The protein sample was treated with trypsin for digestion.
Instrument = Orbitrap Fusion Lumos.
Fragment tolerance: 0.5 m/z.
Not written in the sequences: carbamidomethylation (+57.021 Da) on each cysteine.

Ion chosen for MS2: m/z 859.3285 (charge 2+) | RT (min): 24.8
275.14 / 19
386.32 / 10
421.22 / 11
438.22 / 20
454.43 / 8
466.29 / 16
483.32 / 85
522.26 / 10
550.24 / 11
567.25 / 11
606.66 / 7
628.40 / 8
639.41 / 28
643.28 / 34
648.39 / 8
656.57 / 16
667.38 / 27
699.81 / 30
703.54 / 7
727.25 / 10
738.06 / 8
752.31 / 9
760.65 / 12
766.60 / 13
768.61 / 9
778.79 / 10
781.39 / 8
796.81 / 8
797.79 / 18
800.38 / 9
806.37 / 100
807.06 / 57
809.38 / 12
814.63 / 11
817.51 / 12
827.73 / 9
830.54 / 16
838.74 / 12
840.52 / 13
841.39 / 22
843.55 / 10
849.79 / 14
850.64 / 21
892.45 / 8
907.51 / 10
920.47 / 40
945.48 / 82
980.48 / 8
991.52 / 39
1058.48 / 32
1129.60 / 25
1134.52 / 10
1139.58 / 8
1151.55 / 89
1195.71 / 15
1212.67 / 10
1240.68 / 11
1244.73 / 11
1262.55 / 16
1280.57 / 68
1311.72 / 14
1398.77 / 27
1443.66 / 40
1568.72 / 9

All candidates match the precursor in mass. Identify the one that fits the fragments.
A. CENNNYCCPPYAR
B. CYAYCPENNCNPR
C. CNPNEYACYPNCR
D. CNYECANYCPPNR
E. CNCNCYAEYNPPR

D.

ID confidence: very strong, 99%
Labelled peaks: 275.14 (b2), 386.32 (y3), 421.22 (b3-NH3), 438.22 (b3), 466.29 (y4-NH3), 483.32 (y4), 550.24 (b4-NH3), 567.25 (b4), 643.28 (y5), 727.25 (b5), 781.39 (b6-NH3), 806.37 (y6), 850.64 (parent-H2O 2+), 920.47 (y7), 991.52 (y8), 1134.52 (y9-NH3), 1151.55 (y9), 1262.55 (y10-H2O), 1280.57 (y10), 1443.66 (y11)